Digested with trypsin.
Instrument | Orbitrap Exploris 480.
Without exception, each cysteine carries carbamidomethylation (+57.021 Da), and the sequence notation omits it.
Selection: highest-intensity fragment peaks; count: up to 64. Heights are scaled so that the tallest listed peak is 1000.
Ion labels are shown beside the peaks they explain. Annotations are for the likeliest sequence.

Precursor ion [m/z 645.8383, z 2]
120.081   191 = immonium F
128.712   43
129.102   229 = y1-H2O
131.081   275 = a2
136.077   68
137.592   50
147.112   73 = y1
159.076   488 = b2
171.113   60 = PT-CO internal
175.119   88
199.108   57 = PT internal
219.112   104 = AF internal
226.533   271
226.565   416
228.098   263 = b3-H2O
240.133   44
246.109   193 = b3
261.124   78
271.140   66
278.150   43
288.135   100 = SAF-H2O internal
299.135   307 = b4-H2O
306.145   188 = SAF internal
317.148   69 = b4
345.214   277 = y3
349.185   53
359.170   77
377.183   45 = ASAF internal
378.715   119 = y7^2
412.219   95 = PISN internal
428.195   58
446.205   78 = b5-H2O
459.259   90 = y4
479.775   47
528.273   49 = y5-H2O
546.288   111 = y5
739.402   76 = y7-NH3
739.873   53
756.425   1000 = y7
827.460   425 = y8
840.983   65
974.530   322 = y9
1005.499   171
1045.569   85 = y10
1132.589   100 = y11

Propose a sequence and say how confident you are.
SASAFAPISNPTK (prob. 0.99)

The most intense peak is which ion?
The peak at m/z 756.425 belongs to y7, i.e. the last 7 residues (PISNPTK), charge 1+.